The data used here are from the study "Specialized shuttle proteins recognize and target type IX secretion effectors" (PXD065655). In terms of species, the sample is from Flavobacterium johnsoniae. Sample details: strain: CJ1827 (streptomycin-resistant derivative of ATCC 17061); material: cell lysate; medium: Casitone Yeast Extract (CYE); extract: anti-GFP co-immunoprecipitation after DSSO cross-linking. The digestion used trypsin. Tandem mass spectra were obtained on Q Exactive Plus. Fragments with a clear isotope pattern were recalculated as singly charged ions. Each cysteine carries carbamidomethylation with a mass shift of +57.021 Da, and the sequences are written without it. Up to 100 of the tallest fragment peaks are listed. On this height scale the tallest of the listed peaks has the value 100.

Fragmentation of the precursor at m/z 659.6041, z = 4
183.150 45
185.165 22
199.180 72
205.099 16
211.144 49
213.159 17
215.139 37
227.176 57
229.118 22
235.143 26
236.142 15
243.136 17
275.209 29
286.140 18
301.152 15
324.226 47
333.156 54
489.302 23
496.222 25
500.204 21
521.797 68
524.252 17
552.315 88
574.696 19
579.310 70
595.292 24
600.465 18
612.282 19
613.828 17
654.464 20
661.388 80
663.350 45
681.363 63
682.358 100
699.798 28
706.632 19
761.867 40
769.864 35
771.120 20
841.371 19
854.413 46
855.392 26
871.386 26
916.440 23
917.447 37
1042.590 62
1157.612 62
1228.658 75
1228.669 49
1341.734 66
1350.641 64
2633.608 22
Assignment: GFQYVLDGSTLLLADGPNITADVKK
Posterior probability: 0.90
Precursor error: -1.2 ppm; Backbone bonds with an ion: 11 of 24; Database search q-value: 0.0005; Source protein: Periplasmic chaperone for outer membrane proteins Skp (SAMN05444388_101224, A0A1M5G2K7); Order not fixed by the main ion series: G1-F2, L6-L12, G16-I19, T20-A21, D22-V23
Matched peaks: b2 (205.099), y2 (275.209), int. LDG (286.140), b3 (333.156), y4 (489.302), b4 (496.222), y10++ (521.797), y11++ (579.310), b5 (595.292), y6 (661.388), y10 (1042.590), y11 (1157.612), y12 (1228.658), y13 (1341.734)